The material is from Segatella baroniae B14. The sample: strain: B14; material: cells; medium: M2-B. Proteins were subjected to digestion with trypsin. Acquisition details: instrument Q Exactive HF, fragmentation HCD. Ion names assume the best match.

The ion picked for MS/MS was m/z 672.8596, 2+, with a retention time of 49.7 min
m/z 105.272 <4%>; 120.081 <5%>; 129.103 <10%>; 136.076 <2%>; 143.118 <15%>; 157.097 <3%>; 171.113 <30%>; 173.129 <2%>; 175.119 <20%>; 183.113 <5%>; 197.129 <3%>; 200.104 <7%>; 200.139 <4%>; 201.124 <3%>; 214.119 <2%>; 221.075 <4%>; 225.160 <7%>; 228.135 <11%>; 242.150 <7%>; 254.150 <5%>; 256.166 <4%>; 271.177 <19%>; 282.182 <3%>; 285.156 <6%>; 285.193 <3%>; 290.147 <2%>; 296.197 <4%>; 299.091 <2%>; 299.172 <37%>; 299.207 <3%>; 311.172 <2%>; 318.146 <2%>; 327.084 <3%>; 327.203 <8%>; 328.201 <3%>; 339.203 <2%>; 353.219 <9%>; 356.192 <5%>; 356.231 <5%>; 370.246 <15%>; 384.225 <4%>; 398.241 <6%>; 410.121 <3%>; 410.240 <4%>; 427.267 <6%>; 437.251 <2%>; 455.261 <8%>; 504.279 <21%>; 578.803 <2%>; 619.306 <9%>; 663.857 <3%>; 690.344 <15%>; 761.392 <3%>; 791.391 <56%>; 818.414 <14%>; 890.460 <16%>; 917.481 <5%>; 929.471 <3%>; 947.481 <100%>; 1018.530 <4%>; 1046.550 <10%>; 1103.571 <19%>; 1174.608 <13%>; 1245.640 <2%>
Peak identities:
m/z 175.119: y1
m/z 290.147: y2
m/z 504.279: y4
m/z 619.306: y5
m/z 690.344: y6
m/z 791.391: y7
m/z 890.460: y8
m/z 947.481: y9
m/z 1046.550: y10
m/z 1103.571: y11
m/z 1174.608: y12
m/z 1245.640: y13
m/z 171.113: b2
m/z 242.150: b3
m/z 299.172: b4
m/z 398.241: b5
m/z 455.261: b6
m/z 929.471: y9-H2O
m/z 578.803: y12-H2O++
m/z 437.251: b6-H2O
m/z 143.118: a2
m/z 271.177: a4
m/z 370.246: a5
m/z 427.267: a6
m/z 663.857: precursor-H2O++
m/z 129.103: GV-CO internal
m/z 157.097: GV internal
m/z 173.129: VT-CO internal
m/z 183.113: VT-H2O internal
m/z 200.104: AAG internal
m/z 201.124: VT internal
m/z 214.119: GVG internal
m/z 228.135: AGV internal
m/z 256.166: VGV internal
m/z 285.156: AGVG internal
ID: VAAGVGVTADTLDR (confident)
Chemical formula: C56H97N17O21
Theoretical neutral mass: 1343.7045 Da